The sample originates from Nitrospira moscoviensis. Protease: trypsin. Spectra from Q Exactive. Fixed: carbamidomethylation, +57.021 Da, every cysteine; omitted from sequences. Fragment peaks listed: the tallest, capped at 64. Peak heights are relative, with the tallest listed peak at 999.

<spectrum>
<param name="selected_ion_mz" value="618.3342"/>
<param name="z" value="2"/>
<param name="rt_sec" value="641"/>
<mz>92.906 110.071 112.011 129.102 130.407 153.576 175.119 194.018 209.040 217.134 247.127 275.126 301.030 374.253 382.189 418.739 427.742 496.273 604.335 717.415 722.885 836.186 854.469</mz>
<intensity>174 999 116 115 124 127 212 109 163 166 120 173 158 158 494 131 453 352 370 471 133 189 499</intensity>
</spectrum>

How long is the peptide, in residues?
The peptide is 10 residues long.

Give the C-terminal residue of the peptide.
That is arginine (R).

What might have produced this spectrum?
MLHHLTEAKR [near certain]

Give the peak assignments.
110.071 [H immonium], 175.119 [y1], 217.134 [a2], 247.127 [int(HH-CO)], 275.126 [int(HH)], 374.253 [y3], 382.189 [b3], 418.739 [y7-H2O^2+], 427.742 [y7^2+], 496.273 [y8^2+], 604.335 [y5], 717.415 [y6], 854.469 [y7]

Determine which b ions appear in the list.
b3.

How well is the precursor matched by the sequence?
The calculated m/z equals 618.3375; accordingly, the error equals -5.3 ppm.